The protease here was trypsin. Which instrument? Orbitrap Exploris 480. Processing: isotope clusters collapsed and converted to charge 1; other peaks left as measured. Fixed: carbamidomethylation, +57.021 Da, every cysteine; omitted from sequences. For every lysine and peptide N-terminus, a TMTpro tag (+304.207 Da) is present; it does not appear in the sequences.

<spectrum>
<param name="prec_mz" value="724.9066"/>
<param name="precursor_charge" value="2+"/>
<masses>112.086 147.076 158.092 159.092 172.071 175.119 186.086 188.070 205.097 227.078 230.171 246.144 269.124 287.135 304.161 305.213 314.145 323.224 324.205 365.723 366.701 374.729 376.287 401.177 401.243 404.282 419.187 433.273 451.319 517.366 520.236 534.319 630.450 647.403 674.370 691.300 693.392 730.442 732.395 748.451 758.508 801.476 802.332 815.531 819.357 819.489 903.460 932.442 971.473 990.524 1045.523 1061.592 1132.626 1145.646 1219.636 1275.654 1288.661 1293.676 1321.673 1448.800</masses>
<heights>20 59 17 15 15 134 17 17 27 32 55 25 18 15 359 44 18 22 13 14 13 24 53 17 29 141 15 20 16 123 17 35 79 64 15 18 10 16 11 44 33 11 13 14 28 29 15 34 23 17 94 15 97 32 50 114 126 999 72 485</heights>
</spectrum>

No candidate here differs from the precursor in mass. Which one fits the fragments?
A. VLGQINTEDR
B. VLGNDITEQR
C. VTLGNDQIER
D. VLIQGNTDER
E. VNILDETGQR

(D)
The counts of b and y ions that match are 8 for A, 5 for B, 5 for C, 14 for D and 3 for E.

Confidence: confident, 99%
Marked peaks:
  112.086 imm(R-NH3)
  158.092 y1-NH3
  175.119 y1
  287.135 y2-NH3
  304.161 y2
  305.213 intact tag
  376.287 a1
  401.177 y3-H2O
  404.282 b1
  419.187 y3
  517.366 b2
  520.236 y4
  630.450 b3
  691.300 y6
  758.508 b4
  802.332 y7-NH3
  815.531 b5
  819.357 y7
  932.442 y8
  1045.523 y9
  1145.646 b8
  1448.800 precursor